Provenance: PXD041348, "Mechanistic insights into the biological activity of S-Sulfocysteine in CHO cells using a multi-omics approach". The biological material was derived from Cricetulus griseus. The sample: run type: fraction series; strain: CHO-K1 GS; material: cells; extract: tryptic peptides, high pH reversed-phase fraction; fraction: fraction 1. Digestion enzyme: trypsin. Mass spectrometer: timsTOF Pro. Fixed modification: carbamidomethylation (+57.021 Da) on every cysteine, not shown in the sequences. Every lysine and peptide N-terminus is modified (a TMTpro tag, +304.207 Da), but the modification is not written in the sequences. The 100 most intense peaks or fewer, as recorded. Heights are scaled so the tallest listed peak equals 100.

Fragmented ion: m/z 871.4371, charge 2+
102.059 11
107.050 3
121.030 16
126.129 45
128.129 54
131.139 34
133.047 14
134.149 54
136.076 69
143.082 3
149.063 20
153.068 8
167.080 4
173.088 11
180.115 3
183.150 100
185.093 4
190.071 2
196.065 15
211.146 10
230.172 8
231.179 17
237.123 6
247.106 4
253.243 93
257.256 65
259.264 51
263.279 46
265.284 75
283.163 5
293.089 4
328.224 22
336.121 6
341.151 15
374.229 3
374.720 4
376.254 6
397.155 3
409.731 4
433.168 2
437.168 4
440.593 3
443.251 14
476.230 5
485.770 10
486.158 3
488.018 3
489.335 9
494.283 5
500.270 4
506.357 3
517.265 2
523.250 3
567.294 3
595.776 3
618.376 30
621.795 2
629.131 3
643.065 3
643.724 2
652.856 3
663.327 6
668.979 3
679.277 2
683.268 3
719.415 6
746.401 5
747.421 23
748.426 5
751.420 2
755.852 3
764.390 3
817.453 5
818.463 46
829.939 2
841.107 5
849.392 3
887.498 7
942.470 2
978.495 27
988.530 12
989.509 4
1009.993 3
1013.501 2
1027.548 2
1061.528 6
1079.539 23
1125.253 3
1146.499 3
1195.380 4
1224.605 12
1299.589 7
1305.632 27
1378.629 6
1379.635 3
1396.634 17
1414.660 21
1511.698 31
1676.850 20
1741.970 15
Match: AIEEACTYGDPIV
Estimated confidence: 99%
Formula: C70[13C]7H121N15[15N]2O26S
Monoisotopic mass: 1740.8565 Da
Precursor error: +1.8 ppm
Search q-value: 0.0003
Protein: Cathepsin Z (ctsz, Q9EPP7)
Location: 294-306
Taxon: Cricetulus griseus
Precursor neutral mass: 1740.860 Da
Order not shown by the fragments: I12-V13
Fragment ions: 328.22 = y3 | 443.25 = y4 | 500.27 = y5 | 663.33 = y6 | 764.39 = y7 | 376.25 = b1 | 489.34 = b2 | 618.38 = b3 | 747.42 = b4 | 818.46 = b5 | 978.50 = b6 | 1079.54 = b7 | 1414.66 = b10 | 1511.70 = b11 | 1061.53 = b7-H2O | 1224.61 = b8-H2O | 1396.63 = b10-H2O | 336.12 = YGD internal | 437.17 = TYGD internal | 136.08 = Y immonium | 126.13 = reporter | 128.13 = reporter | 131.14 = reporter | 134.15 = reporter | 748.43 = b4 iso1